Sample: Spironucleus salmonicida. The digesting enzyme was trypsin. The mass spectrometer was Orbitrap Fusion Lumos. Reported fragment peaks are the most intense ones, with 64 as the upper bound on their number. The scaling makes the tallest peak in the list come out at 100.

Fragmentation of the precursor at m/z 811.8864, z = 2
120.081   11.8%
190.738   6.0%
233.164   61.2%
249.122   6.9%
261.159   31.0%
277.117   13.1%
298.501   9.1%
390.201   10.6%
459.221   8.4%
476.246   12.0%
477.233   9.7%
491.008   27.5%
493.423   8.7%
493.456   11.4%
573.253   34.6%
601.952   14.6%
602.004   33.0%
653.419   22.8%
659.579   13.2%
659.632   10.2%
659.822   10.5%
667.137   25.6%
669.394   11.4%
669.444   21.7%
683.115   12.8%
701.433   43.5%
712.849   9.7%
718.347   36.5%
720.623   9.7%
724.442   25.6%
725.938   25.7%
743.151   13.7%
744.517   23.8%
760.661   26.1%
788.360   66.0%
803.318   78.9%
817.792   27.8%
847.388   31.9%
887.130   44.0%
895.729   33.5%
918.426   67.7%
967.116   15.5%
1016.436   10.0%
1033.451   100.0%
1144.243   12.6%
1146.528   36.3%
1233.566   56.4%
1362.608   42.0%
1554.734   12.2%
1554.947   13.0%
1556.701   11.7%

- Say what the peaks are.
  1033.451  y9
918.426  y8
233.164  a2
1233.566  y11
1362.608  y12
718.347  y6
1146.528  y10
847.388  y7
261.159  b2
277.117  int(FE)
476.246  y4
120.081  imm. F
390.201  b3
477.233  b4
459.221  b4-H2O
249.122  int(FE-CO)

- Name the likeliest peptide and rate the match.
  #1 IFESLDAENQQNSK (0.99)

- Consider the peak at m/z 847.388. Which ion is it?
  mz=847.388; ion=y7; description=the last 7 residues (ENQQNSK), charge 1+

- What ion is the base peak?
  mz=1033.451; ion=y9; description=the last 9 residues (DAENQQNSK), charge 1+

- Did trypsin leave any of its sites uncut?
  Zero.